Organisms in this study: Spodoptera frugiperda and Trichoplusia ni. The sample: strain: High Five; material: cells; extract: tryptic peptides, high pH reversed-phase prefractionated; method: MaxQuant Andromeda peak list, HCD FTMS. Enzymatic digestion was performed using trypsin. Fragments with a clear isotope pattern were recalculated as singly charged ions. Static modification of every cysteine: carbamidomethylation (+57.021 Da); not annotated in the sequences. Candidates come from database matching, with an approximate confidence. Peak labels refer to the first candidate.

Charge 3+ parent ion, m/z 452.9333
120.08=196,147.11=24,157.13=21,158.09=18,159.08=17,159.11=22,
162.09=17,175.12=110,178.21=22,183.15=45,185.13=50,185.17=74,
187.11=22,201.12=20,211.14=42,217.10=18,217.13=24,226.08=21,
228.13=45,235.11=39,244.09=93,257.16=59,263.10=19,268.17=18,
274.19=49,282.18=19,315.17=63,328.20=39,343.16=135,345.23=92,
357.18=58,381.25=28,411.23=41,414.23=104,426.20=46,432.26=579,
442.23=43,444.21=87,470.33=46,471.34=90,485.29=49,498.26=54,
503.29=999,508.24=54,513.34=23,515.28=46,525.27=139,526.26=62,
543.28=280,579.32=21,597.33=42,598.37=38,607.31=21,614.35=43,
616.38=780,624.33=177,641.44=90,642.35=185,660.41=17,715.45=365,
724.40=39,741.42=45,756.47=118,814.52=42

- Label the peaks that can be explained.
  157.13  int. IA-CO
158.09  y1-NH3+
159.08  int. AS
159.11  a2+
175.12  y1+
185.13  int. IA
187.11  b2+
201.12  int. SL
226.08  int. NE-H2O
228.13  int. LN
244.09  int. NE
257.16  y2-NH3+
274.19  y2+
282.18  b3-H2O+
315.17  int. SLN
328.20  y3-NH3+
343.16  int. NEV
345.23  y3+
357.18  int. LNE
414.23  b4+
432.26  y4+
442.23  int. NEVV
444.21  int. SLNE
485.29  y5-H2O+
503.29  y5+
515.28  a5+
525.27  b5-H2O+
526.26  b5-NH3+
543.28  b5+
598.37  y6-H2O+
614.35  a6+
616.38  y6+
642.35  b6+
715.45  y7+
741.42  b7+
814.52  y8+

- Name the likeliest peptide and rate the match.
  {"VSLNEVVIASAVR": "high"}

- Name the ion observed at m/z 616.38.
  m/z: 616.38 | Ion: y6+ | Description: the last 6 residues (IASAVR), charge 1+

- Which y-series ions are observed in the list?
  y1, y2, y3, y4, y5, y6, y7 and y8.

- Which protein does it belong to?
  acetyl-CoA C-acetyltransferase (LOC113498020, A0A7E5VZE2, Trichoplusia ni), residues 31 to 43.